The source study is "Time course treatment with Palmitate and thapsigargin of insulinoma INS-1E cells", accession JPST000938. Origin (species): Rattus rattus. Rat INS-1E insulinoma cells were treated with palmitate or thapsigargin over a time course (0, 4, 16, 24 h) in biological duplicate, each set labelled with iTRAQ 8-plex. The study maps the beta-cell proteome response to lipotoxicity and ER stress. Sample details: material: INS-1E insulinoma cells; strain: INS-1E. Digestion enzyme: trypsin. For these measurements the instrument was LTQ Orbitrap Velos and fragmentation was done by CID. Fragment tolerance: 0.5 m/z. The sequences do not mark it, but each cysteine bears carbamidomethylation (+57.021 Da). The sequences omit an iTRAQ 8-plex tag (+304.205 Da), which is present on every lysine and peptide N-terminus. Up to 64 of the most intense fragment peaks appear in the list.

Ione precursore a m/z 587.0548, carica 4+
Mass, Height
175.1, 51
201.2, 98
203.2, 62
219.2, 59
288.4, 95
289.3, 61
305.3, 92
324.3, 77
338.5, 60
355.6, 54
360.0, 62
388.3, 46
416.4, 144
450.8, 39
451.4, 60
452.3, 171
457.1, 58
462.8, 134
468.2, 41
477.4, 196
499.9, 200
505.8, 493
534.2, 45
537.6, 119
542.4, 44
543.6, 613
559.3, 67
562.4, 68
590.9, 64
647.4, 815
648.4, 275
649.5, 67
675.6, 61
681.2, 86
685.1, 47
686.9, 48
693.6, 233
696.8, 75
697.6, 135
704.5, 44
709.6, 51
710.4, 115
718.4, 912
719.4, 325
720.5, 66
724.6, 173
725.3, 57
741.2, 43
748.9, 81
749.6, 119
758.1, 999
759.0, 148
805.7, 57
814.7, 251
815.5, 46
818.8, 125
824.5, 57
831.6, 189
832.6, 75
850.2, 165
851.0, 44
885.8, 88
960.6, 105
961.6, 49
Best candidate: M(ox)EENEKELAACQLR 0.99
Modifications: oxidation on M1 | Chemical formula: C83[13C]14H165N27[15N]2O33S2 | Theoretical neutral mass: 2344.1976 Da | Intensity explained: 59% | Backbone bonds with an ion: 11 of 13 | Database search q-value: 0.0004 | Precursor neutral mass: 2344.190 Da | Residues whose order the peaks leave open: C11-Q12
Ion assignments:
m/z 175.1: y1
m/z 288.4: y2
m/z 324.3: y5^2
m/z 416.4: y3 or y7^2
m/z 452.3: b1
m/z 477.4: b5^2
m/z 559.3: y4-NH3
m/z 647.4: y5
m/z 648.4: y5 isotope
m/z 693.6: b6^2
m/z 710.4: b3
m/z 718.4: y6
m/z 719.4: y6 isotope
m/z 748.9: b7-H2O^2
m/z 758.1: b7^2
m/z 814.7: b8^2
m/z 818.8: y11^2
m/z 824.5: b4
m/z 831.6: y7
m/z 832.6: y7 isotope
m/z 850.2: b9^2
m/z 885.8: b10^2
m/z 960.6: y8
m/z 961.6: y8 isotope